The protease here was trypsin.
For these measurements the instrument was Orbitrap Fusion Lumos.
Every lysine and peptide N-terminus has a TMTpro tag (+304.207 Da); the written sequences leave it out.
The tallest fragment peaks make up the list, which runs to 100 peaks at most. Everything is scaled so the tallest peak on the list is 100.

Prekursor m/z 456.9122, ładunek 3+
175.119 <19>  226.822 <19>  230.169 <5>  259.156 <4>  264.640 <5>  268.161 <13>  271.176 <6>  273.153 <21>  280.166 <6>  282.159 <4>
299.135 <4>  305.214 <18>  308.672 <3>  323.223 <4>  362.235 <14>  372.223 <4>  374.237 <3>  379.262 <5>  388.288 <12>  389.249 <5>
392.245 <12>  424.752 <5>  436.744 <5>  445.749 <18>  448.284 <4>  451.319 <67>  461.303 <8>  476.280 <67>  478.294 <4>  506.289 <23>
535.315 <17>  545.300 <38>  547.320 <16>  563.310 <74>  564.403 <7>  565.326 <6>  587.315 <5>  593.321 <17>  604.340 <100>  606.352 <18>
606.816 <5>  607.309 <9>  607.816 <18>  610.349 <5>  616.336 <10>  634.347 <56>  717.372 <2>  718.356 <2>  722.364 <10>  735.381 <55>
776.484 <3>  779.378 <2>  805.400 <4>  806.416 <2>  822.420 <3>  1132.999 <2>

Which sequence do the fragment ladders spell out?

The neutral mass calculated from the precursor m/z 456.9122 and charge 3+ is 1367.715 Da.

Reading from the C-terminal end, the y series starts at water plus a proton (19.018):
y1 175.119: +156.101 = R
y3 389.249: +214.130 = a gap, perhaps L/I + T
y5 547.320: +158.071 = a gap, perhaps A + S, or G + T
y6 604.340: +57.020 = G
y7 735.381: +131.041 = M
y8 806.416: +71.035 = A
Delta mass, final y ion to intact peptide (MH+): 562.31 = tentatively E + E, after taking off the terminal +304.21

b ions in order from the N-terminus, measured from a proton (1.007):
b1 362.235: +361.228 = G with the terminal +304.21
b2 476.280: +114.045 = N
b3 563.310: +87.030 = S
b4 634.347: +71.037 = A

That gives GNSAMG(158.071 Da)(214.130 Da)R; these steps do not settle the rest.

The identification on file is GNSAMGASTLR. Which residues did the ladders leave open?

158.071: AS, 158.069 by calculation
214.130: TL, 214.132 by calculation
Calculated mass 1367.715 Da; observed 1367.715 Da.

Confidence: 0.99
Peak labels: 175.119 y1 | 271.176 y2-NH3 | 305.214 tag ion | 362.235 b1 | 372.223 y3-NH3 | 389.249 y3 | 448.284 a2 | 476.280 b2 | 535.315 a3 | 545.300 b3-H2O | 547.320 y5 | 563.310 b3 | 587.315 y6-NH3 | 604.340 y6 | 606.352 a4 | 616.336 b4-H2O | 634.347 b4 | 717.372 y7-H2O | 718.356 y7-NH3 | 735.381 y7 | 806.416 y8